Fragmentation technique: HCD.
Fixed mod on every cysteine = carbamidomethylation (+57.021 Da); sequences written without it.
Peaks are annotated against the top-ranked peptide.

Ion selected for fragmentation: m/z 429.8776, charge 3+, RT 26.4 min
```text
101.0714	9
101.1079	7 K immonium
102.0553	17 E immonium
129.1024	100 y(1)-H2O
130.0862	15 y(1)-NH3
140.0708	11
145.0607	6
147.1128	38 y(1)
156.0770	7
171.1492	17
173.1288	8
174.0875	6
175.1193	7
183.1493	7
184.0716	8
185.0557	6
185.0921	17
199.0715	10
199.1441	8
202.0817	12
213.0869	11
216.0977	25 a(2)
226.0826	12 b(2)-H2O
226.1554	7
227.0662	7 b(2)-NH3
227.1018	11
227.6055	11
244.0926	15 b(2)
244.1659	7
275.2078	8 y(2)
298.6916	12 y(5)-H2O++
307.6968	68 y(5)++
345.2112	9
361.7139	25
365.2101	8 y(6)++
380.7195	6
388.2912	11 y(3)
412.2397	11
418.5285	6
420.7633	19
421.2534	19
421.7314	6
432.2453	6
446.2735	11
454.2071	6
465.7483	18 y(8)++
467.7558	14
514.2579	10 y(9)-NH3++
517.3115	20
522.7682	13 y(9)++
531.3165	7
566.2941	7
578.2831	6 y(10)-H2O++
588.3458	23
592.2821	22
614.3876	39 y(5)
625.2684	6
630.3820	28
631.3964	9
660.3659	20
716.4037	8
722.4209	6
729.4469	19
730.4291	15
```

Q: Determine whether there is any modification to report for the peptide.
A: None to report.

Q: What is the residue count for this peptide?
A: Length: 11 residues.

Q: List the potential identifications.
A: NENSNDPELKK (confidence 99%)
Likely interfering peptide: KVVVSPTK (2+), giving 345.2112 is y(3), 432.2453 is y(4), 531.3165 is y(5), 630.3820 is y(6), 729.4469 is y(7)